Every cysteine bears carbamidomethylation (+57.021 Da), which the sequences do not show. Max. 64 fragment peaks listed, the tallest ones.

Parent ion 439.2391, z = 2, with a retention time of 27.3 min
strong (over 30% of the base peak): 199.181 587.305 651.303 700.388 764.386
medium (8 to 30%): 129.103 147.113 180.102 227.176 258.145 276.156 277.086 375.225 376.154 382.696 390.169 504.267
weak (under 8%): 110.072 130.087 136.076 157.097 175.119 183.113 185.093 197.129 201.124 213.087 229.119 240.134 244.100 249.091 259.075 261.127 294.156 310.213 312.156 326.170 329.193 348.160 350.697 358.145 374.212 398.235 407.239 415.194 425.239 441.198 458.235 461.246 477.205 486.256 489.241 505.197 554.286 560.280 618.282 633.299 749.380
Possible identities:
- ILM(+15.99)EVEK | 99%
Elemental formula: C38H68N8O13S
Calculated mass: 876.4627 Da
Bonds covered: 6 of 6
Order taken from the database: none
Fragment matches:
147.113 → y_1
276.156 → y_2
375.225 → y_3
504.267 → y_4
651.303 → y_5
764.386 → y_6
382.696 → y_6++
227.176 → b_2
374.212 → b_3
129.103 → y_1-H2O
130.087 → y_1-NH3
258.145 → y_2-H2O
486.256 → y_4-H2O
587.305 → y_5-CH4SO
700.388 → y_6-CH4SO
350.697 → y_6-CH4SO++
310.213 → b_3-CH4SO
199.181 → a_2
407.239 → precursor-CH4SO++
201.124 → internal EV-CO
229.119 → internal EV
249.091 → internal M(+15.99)E-CO
259.075 → internal M(+15.99)E-H2O
261.127 → internal LM(+15.99)
277.086 → internal M(+15.99)E
358.145 → internal M(+15.99)EV-H2O
376.154 → internal M(+15.99)EV
390.169 → internal LM(+15.99)E
489.241 → internal LM(+15.99)EV
505.197 → internal M(+15.99)EVE

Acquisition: The analysed material came from Homo sapiens. Digest: trypsin. The fragmentation method was HCD.